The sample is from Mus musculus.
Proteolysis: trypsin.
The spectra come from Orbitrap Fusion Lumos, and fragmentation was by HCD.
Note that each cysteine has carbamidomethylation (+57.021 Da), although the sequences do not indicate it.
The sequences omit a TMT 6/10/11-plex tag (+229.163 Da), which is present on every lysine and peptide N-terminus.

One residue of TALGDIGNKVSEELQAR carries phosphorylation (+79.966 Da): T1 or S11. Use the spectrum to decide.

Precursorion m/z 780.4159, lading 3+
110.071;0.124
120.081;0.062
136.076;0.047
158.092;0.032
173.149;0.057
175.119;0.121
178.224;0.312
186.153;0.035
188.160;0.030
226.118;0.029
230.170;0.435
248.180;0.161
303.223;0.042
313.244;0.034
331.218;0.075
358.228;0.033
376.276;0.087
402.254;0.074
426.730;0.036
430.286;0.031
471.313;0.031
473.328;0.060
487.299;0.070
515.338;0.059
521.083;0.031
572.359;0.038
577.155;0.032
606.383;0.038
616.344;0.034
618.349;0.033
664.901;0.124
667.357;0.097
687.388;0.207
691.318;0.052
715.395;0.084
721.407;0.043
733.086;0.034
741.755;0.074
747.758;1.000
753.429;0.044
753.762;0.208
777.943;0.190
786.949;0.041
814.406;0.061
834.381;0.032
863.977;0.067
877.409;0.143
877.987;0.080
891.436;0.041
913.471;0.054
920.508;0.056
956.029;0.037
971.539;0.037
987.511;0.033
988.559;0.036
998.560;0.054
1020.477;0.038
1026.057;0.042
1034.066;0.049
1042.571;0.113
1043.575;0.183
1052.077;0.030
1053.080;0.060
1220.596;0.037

The peptide is TALGDIGNKVS[Phospho]EELQAR; the site is S11. When tested against b1 at 331.218, b9²⁺ at 664.901 and b5 at 687.388, the placement at S11 holds and the placement at T1 does not.

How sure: 0.99
Fragment assignments: y1-NH3 at 158.092, y1 at 175.119, tag ion at 230.170, a1 at 303.223, b1 at 331.218, b2 at 402.254, y4 at 487.299, b3 at 515.338, b4 at 572.359, y5 at 616.344, b9²⁺ at 664.901, b5 at 687.388, y11-H3PO4²⁺ at 721.407, p-H3PO4³⁺ at 747.758, y12-H3PO4²⁺ at 777.943, y7-H3PO4 at 814.406, y14-H3PO4²⁺ at 863.977, b13-H3PO4²⁺ at 877.987, y8-H3PO4 at 913.471, y15-H3PO4²⁺ at 920.508, y16-H3PO4²⁺ at 956.029, b8 at 971.539, b15-H3PO4²⁺ at 998.560, b16-H3PO4²⁺ at 1034.066
Another precursor seems to contribute: SSETENIESLETVGECLGR, 3+, precursor 780.38. Ions: y6 at 691.318, b6 at 877.409, y8 at 891.436, y9 at 1020.477, y11 at 1220.596